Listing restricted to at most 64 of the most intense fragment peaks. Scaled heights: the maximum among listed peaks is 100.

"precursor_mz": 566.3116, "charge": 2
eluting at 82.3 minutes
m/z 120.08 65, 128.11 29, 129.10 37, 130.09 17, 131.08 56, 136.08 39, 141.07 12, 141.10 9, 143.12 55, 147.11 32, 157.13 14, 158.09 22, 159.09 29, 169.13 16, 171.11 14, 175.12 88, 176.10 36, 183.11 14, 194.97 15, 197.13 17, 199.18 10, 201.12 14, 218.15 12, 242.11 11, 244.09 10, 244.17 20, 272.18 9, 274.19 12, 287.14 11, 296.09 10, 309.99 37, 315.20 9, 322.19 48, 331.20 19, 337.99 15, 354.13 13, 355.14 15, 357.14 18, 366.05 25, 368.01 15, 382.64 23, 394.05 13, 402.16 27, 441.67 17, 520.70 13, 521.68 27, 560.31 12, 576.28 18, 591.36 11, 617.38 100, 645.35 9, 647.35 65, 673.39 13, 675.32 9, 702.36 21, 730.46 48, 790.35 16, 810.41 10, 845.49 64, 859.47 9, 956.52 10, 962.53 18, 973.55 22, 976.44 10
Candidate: [Carbamidomethyl]-TQDLPVFVR
Reliability: probable
Calculated monoisotopic mass: 1130.6084 Da | Precursor error: +0.2 ppm | Explained intensity: 34% | Cleavages seen: 6 of 8 | Order not fixed by the main ion series: P5-F7
Annotation: {"imm(F)": 120.08, "a1": 131.08, "y1-17": 158.09, "y1": 175.12, "y2": 274.19, "b2": 287.14, "b3": 402.16, "y5": 617.38, "y6": 730.46, "y7": 845.49, "y8-17": 956.52, "y8": 973.55}

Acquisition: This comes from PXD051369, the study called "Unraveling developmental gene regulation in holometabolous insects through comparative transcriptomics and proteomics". The sample derives from Bombyx mori. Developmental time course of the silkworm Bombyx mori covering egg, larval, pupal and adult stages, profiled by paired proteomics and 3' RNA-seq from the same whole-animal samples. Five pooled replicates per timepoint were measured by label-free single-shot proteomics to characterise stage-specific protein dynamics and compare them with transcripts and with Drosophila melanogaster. The sample: material: whole animal; time: pupa, day 3 post-pupation; stage: pupa. Digestion enzyme: trypsin. Spectra were acquired by HCD fragmentation; the instrument was Orbitrap Exploris 480.